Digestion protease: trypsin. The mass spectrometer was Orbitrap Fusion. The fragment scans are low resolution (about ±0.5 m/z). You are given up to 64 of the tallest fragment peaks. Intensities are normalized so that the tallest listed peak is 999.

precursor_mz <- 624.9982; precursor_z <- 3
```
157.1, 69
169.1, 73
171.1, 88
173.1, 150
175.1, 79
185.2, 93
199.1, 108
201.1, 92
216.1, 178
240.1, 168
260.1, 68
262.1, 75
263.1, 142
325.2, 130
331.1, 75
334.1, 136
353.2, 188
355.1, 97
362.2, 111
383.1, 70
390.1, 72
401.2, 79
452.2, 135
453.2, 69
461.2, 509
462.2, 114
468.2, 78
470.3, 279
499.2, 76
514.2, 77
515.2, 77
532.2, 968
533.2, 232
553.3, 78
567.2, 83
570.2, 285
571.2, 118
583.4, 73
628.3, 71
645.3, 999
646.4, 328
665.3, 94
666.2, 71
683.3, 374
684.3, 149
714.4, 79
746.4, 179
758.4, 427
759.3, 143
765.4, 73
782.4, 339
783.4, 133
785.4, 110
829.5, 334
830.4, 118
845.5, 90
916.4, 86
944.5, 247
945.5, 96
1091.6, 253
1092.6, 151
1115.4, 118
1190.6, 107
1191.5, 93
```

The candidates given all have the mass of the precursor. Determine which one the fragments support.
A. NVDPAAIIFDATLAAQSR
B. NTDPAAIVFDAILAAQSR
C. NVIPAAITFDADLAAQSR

Which one? B, NTDPAAIVFDAILAAQSR.

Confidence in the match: near certain
Fragment annotation: [(157.1, "y(1)-H2O"), (175.1, "y(1)"), (199.1, "b(2)-NH3"), (216.1, "b(2)"), (262.1, "y(2)"), (331.1, "b(3)"), (390.1, "y(3)"), (461.2, "y(4)"), (462.2, "y(4) M+1"), (499.2, "b(5)"), (532.2, "y(5)"), (533.2, "y(5) M+1"), (553.3, "b(6)-NH3"), (570.2, "b(6)"), (571.2, "b(6) M+1"), (628.3, "y(6)-NH3"), (645.3, "y(6)"), (646.4, "y(6) M+1"), (665.3, "b(7)-H2O"), (683.3, "b(7)"), (684.3, "b(7) M+1"), (714.4, "y(14)-H2O 2+"), (758.4, "y(7)"), (759.3, "y(7) M+1"), (765.4, "b(8)-NH3"), (782.4, "b(8)"), (783.4, "b(8) M+1"), (829.5, "y(8)"), (830.4, "y(8) M+1"), (944.5, "y(9)"), (945.5, "y(9) M+1"), (1091.6, "y(10)"), (1092.6, "y(10) M+1"), (1115.4, "b(11)"), (1190.6, "y(11)"), (1191.5, "y(11) M+1")]